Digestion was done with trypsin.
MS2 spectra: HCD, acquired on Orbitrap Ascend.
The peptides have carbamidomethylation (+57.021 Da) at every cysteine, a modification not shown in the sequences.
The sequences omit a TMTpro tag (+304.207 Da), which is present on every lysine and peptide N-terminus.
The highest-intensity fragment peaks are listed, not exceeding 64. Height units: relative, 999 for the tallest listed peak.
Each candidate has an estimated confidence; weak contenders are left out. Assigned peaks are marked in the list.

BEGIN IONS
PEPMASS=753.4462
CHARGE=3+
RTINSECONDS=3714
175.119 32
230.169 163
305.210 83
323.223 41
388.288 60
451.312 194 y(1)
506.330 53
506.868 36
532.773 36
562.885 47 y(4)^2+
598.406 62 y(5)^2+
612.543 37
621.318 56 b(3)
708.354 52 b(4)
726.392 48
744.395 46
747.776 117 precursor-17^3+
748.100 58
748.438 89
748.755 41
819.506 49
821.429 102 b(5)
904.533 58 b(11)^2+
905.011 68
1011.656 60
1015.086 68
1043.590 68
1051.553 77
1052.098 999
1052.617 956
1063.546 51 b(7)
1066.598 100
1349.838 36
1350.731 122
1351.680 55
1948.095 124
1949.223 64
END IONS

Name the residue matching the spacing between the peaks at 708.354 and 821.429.
gap=113.075; residue=leucine or isoleucine (L/I); residue mass=113.084

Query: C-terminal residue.
Lysine, symbol K.

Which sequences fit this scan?
NSDSILEAIQKK [almost certain]

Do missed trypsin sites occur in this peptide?
Missed after K11; count 1.

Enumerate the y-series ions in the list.
y1, y4 and y5.

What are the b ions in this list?
b3, b4, b5, b7 and b11.